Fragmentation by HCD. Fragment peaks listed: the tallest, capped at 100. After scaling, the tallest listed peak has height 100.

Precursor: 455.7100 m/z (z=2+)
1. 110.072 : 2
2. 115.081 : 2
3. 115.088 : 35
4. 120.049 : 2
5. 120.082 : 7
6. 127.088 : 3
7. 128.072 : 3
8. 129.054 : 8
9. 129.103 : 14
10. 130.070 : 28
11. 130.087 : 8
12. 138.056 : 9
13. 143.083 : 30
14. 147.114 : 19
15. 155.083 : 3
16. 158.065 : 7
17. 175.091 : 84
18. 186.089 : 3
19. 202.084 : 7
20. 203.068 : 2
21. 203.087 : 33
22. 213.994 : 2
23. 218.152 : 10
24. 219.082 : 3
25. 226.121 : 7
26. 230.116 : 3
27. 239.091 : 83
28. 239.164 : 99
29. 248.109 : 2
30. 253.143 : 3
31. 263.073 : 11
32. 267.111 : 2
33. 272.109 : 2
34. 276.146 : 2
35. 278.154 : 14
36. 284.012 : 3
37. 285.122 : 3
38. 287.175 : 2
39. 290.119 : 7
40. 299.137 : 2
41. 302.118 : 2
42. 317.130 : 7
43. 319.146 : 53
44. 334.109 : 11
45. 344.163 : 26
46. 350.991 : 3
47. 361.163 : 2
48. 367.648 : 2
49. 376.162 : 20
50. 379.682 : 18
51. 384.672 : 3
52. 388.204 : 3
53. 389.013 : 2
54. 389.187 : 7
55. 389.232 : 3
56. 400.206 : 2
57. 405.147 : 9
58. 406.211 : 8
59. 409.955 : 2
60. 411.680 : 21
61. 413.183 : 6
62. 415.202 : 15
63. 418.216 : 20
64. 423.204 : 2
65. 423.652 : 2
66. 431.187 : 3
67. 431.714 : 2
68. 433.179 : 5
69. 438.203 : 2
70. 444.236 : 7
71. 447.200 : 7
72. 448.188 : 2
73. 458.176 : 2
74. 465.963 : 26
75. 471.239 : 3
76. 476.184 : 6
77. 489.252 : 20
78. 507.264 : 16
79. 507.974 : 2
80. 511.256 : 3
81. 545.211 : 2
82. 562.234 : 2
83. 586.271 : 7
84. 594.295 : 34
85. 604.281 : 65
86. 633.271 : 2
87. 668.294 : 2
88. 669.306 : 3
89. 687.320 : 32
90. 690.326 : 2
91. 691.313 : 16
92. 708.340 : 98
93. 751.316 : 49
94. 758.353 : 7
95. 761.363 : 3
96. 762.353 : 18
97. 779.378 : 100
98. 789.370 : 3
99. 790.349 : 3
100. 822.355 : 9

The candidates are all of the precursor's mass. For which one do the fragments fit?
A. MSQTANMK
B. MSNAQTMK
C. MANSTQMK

C fits best.

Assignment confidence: strong
Ion assignments:
  129.103 y1-H2O
  130.087 y1-NH3
  147.114 y1
  175.091 a2
  203.087 b2
  278.154 y2
  317.130 b3
  388.204 y3-H2O
  389.187 y3-NH3
  406.211 y3
  447.200 prec-NH3++
  448.188 int. STQM
  489.252 y4-H2O
  507.264 y4
  594.295 y5
  633.271 b6
  690.326 y6-H2O
  691.313 y6-NH3
  708.340 y6
  761.363 y7-H2O
  762.353 y7-NH3
  779.378 y7